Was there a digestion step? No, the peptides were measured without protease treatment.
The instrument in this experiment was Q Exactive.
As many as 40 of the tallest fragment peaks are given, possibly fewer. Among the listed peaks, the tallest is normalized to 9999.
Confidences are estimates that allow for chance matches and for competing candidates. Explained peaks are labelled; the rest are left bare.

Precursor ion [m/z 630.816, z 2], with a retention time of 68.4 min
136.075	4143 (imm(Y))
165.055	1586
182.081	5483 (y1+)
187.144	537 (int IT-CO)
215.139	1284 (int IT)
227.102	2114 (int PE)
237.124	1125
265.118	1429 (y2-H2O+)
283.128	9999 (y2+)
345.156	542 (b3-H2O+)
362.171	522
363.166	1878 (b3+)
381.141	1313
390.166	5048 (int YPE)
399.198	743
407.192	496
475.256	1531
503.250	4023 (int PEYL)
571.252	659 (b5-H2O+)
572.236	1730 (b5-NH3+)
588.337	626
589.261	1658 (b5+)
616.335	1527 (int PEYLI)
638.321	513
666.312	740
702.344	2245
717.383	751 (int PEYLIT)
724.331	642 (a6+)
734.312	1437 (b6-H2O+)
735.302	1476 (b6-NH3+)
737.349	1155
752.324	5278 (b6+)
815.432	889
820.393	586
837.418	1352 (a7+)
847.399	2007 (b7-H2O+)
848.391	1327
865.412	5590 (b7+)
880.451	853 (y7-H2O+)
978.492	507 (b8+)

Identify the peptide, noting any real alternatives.
QAYPEYLITY
P(correct): 99%

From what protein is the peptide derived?
Poly [ADP-ribose] polymerase tankyrase-1 (TNKS, O95271), residues 1299 to 1308 (shared; other genes: 1).

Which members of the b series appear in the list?
b3, b5, b6, b7 and b8.